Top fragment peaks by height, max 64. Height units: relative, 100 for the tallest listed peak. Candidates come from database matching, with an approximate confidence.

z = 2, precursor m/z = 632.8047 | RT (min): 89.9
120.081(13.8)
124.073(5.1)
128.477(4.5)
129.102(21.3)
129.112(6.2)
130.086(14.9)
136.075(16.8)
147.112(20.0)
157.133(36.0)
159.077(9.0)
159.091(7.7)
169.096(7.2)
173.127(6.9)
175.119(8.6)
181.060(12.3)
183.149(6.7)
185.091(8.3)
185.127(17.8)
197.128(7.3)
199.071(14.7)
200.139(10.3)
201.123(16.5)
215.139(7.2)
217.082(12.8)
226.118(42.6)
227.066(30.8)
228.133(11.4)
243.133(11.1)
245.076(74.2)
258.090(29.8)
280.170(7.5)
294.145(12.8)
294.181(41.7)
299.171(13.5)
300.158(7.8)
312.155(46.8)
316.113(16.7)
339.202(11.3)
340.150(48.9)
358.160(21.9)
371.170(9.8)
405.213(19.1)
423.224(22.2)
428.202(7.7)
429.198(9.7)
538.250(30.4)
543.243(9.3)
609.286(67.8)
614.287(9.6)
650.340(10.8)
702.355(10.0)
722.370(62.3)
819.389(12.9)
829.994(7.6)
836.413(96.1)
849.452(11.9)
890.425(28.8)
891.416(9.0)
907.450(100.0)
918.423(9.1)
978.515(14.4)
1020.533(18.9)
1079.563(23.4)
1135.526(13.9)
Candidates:
- EDIANLADEFK: 0.99
Monoisotopic mass: 1263.5983 Da
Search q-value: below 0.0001
Source protein: Aconitate hydratase, mitochondrial (ACO2, Q99798)
Taxon: Homo sapiens
Precursor neutral mass: 1263.595 Da
Annotation:
120.081(13.8) <imm(F)>
124.073(5.1) <unassigned>
128.477(4.5) <unassigned>
129.102(21.3) <y1-H2O>
129.112(6.2) <unassigned>
130.086(14.9) <y1-NH3>
136.075(16.8) <unassigned>
147.112(20.0) <y1>
157.133(36.0) <internal IA-CO>
159.077(9.0) <unassigned>
159.091(7.7) <unassigned>
169.096(7.2) <unassigned>
173.127(6.9) <unassigned>
175.119(8.6) <unassigned>
181.060(12.3) <unassigned>
183.149(6.7) <unassigned>
185.091(8.3) <unassigned>
185.127(17.8) <internal IA>
197.128(7.3) <unassigned>
199.071(14.7) <unassigned>
200.139(10.3) <internal NL-CO>
201.123(16.5) <unassigned>
215.139(7.2) <unassigned>
217.082(12.8) <a2>
226.118(42.6) <unassigned>
227.066(30.8) <b2-H2O>
228.133(11.4) <internal NL>
243.133(11.1) <unassigned>
245.076(74.2) <b2>
258.090(29.8) <unassigned>
280.170(7.5) <unassigned>
294.145(12.8) <unassigned>
294.181(41.7) <y2>
299.171(13.5) <internal IAN>
300.158(7.8) <unassigned>
312.155(46.8) <unassigned>
316.113(16.7) <internal ADE>
339.202(11.3) <unassigned>
340.150(48.9) <b3-H2O>
358.160(21.9) <b3>
371.170(9.8) <unassigned>
405.213(19.1) <y3-H2O>
423.224(22.2) <y3>
428.202(7.7) <unassigned>
429.198(9.7) <b4>
538.250(30.4) <y4>
543.243(9.3) <b5>
609.286(67.8) <y5>
614.287(9.6) <unassigned>
650.340(10.8) <unassigned>
702.355(10.0) <unassigned>
722.370(62.3) <y6>
819.389(12.9) <y7-NH3>
829.994(7.6) <unassigned>
836.413(96.1) <y7>
849.452(11.9) <unassigned>
890.425(28.8) <y8-NH3>
891.416(9.0) <unassigned>
907.450(100.0) <y8>
918.423(9.1) <unassigned>
978.515(14.4) <unassigned>
1020.533(18.9) <y9>
1079.563(23.4) <unassigned>
1135.526(13.9) <unassigned>

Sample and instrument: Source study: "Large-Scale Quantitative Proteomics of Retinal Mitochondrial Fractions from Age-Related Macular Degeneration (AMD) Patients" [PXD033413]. Source species: Homo sapiens. Conditions of this sample: material: retinal pigment epithelium, organelle-enriched fraction; clinical group: no AMD (Minnesota Grading System stage 1). Digestion: trypsin. What were the spectra measured on? Orbitrap Fusion Lumos.